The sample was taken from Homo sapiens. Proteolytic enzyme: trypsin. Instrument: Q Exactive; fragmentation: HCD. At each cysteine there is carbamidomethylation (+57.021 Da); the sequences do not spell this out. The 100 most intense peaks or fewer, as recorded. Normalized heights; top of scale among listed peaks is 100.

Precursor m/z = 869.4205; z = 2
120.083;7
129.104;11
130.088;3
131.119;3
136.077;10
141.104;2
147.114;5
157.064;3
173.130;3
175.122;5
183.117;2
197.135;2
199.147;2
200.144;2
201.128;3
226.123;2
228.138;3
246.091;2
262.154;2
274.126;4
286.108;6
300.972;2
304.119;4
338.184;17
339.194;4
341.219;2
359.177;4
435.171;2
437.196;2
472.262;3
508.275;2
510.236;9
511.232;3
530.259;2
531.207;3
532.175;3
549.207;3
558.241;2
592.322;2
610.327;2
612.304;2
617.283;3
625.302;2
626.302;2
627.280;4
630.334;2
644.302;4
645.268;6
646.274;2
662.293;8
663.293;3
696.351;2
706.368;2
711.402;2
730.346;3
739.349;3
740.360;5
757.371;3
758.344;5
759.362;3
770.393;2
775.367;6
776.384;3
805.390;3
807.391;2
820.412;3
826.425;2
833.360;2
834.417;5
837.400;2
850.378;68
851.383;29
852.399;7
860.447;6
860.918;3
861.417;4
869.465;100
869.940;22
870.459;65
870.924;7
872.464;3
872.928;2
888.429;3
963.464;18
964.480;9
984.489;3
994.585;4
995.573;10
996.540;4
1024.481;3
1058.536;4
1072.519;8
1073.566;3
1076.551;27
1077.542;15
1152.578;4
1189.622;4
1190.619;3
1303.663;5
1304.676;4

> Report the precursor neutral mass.
Mass (neutral) 1736.826 Da, computed as (m/z − 1.00728) × 2.

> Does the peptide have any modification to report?
No, nothing to report.

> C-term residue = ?
Arginine, symbol R.

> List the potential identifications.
{"SSEMNILIPQDGDYR": 0.99}

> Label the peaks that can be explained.
mz,ion
136.077,imm(Y)
157.064,b2-H2O
175.122,y1
200.144,internal NI-CO
226.123,internal PQ
228.138,internal NI
286.108,b3-H2O
304.119,b3
338.184,y2
359.177,internal MNI
472.262,internal MNIL
510.236,y4
530.259,y9-NH3++
532.175,b5-NH3
549.207,b5
645.268,b6-NH3
646.274,b6-NH3 iso1
662.293,b6
663.293,b6 iso1
757.371,b7-H2O
758.344,b7-NH3
775.367,b7
833.360,y7-NH3
850.378,y7
851.383,y7 iso1
860.918,precursor-NH3++
861.417,precursor-NH3++ iso1
963.464,y8
1058.536,y9-H2O
1076.551,y9
1189.622,y10
1190.619,y10 iso1
1303.663,y11
1304.676,y11 iso1

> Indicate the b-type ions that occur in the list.
b3, b5, b6 and b7.

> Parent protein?
Adenylyl cyclase-associated protein 2 (CAP2, P40123), residues 437 to 451.